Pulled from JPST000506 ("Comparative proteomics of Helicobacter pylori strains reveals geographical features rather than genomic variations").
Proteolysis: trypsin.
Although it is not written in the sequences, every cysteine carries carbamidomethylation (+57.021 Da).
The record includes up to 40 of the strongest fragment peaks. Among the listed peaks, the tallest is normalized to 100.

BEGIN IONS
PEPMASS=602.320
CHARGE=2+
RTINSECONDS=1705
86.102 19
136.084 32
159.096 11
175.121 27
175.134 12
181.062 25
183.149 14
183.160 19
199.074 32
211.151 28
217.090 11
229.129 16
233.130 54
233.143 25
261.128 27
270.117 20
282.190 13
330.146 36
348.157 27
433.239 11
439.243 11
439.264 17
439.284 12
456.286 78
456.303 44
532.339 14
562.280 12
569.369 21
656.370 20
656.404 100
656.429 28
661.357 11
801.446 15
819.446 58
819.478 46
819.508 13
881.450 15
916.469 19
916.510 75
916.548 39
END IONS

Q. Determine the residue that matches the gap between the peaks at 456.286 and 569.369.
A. The residue matching the gap of 113.083 is leucine or isoleucine (L/I), residue mass 113.084.

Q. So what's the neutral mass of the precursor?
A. Mass (neutral) 1202.625 Da, computed as (m/z − 1.00728) × 2.

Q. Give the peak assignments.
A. y6 at 656.404; y4 at 456.286; y8 at 916.510; y7 at 819.478; internal PYS-H2O at 330.146; b2-H2O at 199.074; internal PYS at 348.157; y1 at 175.121; y5 at 569.369; b3-H2O at 270.117; y4-NH3 at 439.264; y2-NH3 at 229.129; y7-H2O at 801.446; b2 at 217.090

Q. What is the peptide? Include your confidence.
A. ESAPYSLPIAR
Conf.: 99%
Lower-ranked matches: none

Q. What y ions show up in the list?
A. y1, y4, y5, y6, y7 and y8.

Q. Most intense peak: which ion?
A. The m/z 656.404 peak is y6, meaning the last 6 residues (SLPIAR), charge 1+.

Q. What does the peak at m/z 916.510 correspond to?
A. The signal at m/z 916.510 corresponds to y8, namely the last 8 residues (PYSLPIAR), charge 1+.

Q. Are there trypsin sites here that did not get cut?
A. It has none.